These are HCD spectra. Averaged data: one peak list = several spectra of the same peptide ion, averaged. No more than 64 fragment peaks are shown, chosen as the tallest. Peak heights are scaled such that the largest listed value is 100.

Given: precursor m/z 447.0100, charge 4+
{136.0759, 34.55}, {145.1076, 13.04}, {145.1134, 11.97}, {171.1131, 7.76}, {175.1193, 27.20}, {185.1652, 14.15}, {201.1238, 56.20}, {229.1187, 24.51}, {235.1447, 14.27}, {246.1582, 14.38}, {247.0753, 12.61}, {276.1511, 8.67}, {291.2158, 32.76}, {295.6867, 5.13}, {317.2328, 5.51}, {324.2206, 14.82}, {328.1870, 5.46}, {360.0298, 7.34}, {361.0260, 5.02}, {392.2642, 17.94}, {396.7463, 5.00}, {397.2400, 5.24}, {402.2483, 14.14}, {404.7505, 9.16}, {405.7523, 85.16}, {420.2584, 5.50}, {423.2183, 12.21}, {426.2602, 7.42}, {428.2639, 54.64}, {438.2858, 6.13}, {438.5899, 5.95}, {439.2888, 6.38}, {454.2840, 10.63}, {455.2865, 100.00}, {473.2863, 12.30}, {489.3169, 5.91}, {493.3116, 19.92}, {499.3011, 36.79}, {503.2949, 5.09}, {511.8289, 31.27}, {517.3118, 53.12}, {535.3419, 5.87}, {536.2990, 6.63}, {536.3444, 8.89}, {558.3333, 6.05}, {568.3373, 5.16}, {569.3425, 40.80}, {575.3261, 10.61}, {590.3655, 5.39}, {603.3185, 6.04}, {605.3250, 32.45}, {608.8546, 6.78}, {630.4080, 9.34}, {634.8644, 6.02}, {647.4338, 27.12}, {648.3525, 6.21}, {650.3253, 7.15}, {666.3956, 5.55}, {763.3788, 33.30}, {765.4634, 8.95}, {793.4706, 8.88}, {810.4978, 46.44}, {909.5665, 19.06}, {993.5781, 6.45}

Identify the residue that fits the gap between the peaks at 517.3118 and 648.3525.
A residue mass of 131.0405, that of methionine (M), matches the observed gap of 131.0407.

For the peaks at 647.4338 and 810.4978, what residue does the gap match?
Peak-to-peak difference 163.0640; matches tyrosine (Y), residue mass 163.0633.

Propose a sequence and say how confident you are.
  [iTRAQ4plex]-TVTAMDIVYSLK[iTRAQ4plex]R | 0.99

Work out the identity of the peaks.
m/z 175.12: y1
m/z 647.43: y4
m/z 324.22: y4^2
m/z 810.50: y5
m/z 405.75: y5^2
m/z 909.57: y6
m/z 455.29: y6^2
m/z 511.83: y7^2
m/z 569.34: y8^2
m/z 634.86: y9^2
m/z 246.16: b1
m/z 517.31: b4
m/z 648.35: b5
m/z 763.38: b6
m/z 630.41: y4-NH3
m/z 793.47: y5-NH3
m/z 396.75: y5-H2O^2
m/z 397.24: y5-NH3^2
m/z 428.26: b3-H2O
m/z 499.30: b4-H2O
m/z 317.23: a2
m/z 489.32: a4
m/z 201.12: int(VT)
m/z 229.12: int(DI)
m/z 247.08: int(MD)
m/z 328.19: int(DIV)
m/z 136.08: imm Y
m/z 145.11: cleaved tag

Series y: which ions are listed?
y1, y4, y5, y6, y7, y8 and y9.

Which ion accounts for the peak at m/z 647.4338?
That peak, m/z 647.4338, is y4: the last 4 residues (SLKR), charge 1+.